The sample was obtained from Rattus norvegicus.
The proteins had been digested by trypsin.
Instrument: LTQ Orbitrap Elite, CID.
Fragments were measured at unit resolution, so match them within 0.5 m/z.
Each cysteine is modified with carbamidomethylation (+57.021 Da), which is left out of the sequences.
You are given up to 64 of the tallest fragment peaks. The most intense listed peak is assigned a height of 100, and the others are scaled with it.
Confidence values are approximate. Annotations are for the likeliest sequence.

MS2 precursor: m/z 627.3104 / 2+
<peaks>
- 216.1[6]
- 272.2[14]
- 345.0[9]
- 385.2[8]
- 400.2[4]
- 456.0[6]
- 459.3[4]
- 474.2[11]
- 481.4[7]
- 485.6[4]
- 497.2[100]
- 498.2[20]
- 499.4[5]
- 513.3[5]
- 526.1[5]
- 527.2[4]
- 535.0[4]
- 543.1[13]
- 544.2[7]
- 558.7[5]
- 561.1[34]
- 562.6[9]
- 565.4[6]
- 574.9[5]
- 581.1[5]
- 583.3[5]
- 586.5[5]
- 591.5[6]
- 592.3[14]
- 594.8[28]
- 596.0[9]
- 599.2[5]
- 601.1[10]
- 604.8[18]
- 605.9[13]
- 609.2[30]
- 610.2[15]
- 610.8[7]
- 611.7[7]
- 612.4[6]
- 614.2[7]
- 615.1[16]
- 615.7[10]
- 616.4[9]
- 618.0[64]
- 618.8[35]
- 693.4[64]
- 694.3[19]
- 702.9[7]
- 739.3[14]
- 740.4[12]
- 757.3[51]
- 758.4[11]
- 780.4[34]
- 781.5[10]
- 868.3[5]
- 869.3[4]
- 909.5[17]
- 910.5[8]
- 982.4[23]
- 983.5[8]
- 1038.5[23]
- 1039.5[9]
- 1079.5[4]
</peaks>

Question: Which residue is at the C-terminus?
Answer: Residue: arginine (R).

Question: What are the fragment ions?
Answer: 272.2 y2, 400.2 y3, 497.2 y4, 693.4 y6, 780.4 y7, 909.5 y8, 1038.5 y9, 216.1 b2, 345.0 b3, 474.2 b4, 561.1 b5, 757.3 b7, 982.4 b9, 1079.5 b10, 543.1 b5-H2O, 739.3 b7-H2O, 618.0 precursor-H2O²⁺, 498.2 y4+i, 694.3 y6+i, 758.4 b7+i, 781.5 y7+i, 910.5 y8+i, 983.5 b9+i, 1039.5 y9+i

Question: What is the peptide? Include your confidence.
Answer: SQEESPVPQPR (0.99)

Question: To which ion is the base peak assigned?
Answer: The m/z 497.2 peak is y4, meaning the last 4 residues (PQPR), charge 1+.

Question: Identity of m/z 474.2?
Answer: Ion b4 is the peak at m/z 474.2: the first 4 residues (SQEE), charge 1+.

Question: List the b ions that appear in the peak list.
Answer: b2, b3, b4, b5, b7, b9 and b10.

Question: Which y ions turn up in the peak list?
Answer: y2, y3, y4, y6, y7, y8 and y9.